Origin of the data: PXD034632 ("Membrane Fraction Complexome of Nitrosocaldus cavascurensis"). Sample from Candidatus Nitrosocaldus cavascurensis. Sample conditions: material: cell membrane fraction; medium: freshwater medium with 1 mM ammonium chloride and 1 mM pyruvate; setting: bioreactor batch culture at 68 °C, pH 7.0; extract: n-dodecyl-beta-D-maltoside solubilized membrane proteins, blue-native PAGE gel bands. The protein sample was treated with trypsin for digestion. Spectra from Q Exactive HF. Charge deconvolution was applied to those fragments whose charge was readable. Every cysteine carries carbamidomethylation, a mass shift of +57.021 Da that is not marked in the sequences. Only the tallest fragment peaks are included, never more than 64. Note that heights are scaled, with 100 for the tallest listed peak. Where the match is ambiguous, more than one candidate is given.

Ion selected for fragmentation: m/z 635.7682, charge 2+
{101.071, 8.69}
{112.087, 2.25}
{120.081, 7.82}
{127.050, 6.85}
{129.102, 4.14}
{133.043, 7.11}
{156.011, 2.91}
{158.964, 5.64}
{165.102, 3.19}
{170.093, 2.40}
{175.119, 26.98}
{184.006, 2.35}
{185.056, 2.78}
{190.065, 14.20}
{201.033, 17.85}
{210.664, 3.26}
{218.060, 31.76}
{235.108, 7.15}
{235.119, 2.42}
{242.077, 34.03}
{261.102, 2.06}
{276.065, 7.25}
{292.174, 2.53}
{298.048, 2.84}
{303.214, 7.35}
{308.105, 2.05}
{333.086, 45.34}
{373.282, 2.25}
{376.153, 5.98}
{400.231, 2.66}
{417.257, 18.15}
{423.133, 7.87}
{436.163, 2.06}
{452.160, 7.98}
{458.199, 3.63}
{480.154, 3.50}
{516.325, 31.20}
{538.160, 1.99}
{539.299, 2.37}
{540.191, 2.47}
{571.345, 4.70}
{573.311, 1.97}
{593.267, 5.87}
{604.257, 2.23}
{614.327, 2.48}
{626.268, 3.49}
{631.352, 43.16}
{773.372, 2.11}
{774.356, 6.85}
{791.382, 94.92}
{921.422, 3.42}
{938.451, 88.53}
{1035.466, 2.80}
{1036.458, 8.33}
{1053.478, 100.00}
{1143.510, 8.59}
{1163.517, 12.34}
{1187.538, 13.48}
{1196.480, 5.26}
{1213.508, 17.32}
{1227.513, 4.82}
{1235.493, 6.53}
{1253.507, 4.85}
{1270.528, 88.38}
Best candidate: GCDFCDVNKR 99%
Formula: C50H79N17O18S2
Theoretical neutral mass: 1269.5230 Da
Mass error: -0.9 ppm
Share of listed intensity explained: 78%
Backbone bonds with an ion: 9 of 9
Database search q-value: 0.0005
Protein: Fe-S oxidoreductase (NCAV_1498, A0A2K5ASS7)
Location: 226-235
Species: Candidatus Nitrosocaldus
Interpreted peaks:
- 1053.478: y8
- 791.382: y6
- 938.451: y7
- 1270.528: precursor
- 333.086: b3
- 631.352: y5
- 218.060: b2
- 516.325: y4
- 175.119: y1
- 417.257: y3
- 1213.508: y9
- 190.065: a2
- 1036.458: y8-17
- 452.160: a4
- 423.133: CDF internal
- 120.081: Imm-F
- 303.214: y2
- 276.065: CD internal
- 133.043: Imm-C(cam)
- 774.356: y6-17
- 1196.480: y9-17
- 480.154: b4
- 921.422: y7-17
- 1035.466: y8-18
- 400.231: y3-17
- 614.327: y5-17
- 112.087: Imm-R-17
- 773.372: y6-18
- 308.105: FC internal
- 538.160: DFCD internal